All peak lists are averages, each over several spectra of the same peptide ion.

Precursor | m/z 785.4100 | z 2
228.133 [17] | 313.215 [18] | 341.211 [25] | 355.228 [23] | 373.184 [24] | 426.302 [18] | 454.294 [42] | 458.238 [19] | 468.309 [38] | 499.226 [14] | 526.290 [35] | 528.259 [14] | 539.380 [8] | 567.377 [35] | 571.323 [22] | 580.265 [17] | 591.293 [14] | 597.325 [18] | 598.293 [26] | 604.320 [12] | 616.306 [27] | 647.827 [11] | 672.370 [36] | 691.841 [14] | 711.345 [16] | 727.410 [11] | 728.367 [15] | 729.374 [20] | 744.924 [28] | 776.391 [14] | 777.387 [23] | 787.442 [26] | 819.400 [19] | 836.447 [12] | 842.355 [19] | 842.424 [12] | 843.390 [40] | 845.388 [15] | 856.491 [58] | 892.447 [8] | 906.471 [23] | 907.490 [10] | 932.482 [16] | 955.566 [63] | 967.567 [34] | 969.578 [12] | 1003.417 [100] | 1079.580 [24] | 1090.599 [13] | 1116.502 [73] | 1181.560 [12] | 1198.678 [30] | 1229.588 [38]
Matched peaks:
228.133 → b3
313.215 → a4
341.211 → b4
355.228 → internal GALL
426.302 → a5
454.294 → b5
526.290 → y5
539.380 → a6
567.377 → b6
591.293 → b11²⁺
597.325 → y6
647.827 → b12²⁺
727.410 → b7
728.367 → y7
776.391 → precursor-H2O²⁺
842.424 → b8
843.390 → y8
1003.417 → y9
1116.502 → y10
1181.560 → b11
1229.588 → y11
Match: VGALLLC(cam)DMAHISGL
Est. probability: 0.99
Close rivals: nothing close
Chemical formula: C68H116N18O20S2 | Stretches of unproven order: V1-A3, S13-L15

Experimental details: The sample comes from Zea mays. For these spectra the fragmentation method was CID.